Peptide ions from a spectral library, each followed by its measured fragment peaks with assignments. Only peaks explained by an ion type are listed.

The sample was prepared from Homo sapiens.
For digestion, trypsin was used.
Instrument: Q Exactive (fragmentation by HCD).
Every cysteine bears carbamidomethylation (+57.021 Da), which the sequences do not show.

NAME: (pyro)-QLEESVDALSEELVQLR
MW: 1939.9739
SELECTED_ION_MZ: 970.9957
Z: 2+
|mass|int|Annotation|
|---:|---:|---:|
|158.09|6|y1-NH3|
|175.12|56|y1|
|187.07|6|int DA|
|197.13|26|a2|
|201.12|6|int LS|
|225.12|40|b2|
|228.13|14|int VQ|
|241.08|29|int EE-H2O|
|259.09|55|int EE|
|286.14|6|int VDA|
|288.20|27|y2|
|326.17|32|a3|
|328.11|31|int EES-H2O|
|346.12|9|int EES|
|354.17|69|b3|
|398.25|5|y3-H2O|
|416.26|62|y3|
|431.18|6|int ESVD|
|465.19|5|b4-H2O|
|483.21|43|b4|
|515.33|41|y4|
|552.23|46|b5-H2O|
|570.24|23|b5|
|628.41|25|y5|
|651.30|37|b6-H2O|
|669.31|6|b6|
|757.46|23|y6|
|784.33|25|b7|
|855.38|16|b8|
|886.51|26|y7|
|973.53|100|y8|
|1086.61|52|y9|
|1157.65|38|y10|
|1272.68|93|y11|
|1371.75|18|y12|
|1458.78|16|y13|
END
Estimated probability: 0.99

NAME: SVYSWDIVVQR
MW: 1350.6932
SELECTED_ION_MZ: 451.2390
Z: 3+
|mass|int|Annotation|
|---:|---:|---:|
|101.07|29|immonium Q|
|112.09|12|immonium R-NH3|
|136.08|100|immonium Y|
|158.09|15|y1-NH3|
|159.09|53|immonium W|
|159.11|79|a2|
|175.12|96|y1|
|187.11|23|b2|
|286.15|20|y2-NH3|
|303.18|23|y2|
|385.22|6|y3-NH3|
|389.15|12|int SWD|
|402.24|72|y3|
|501.31|51|y4|
|614.39|14|y5|
|729.43|9|y6|
END
Estimated probability: 0.99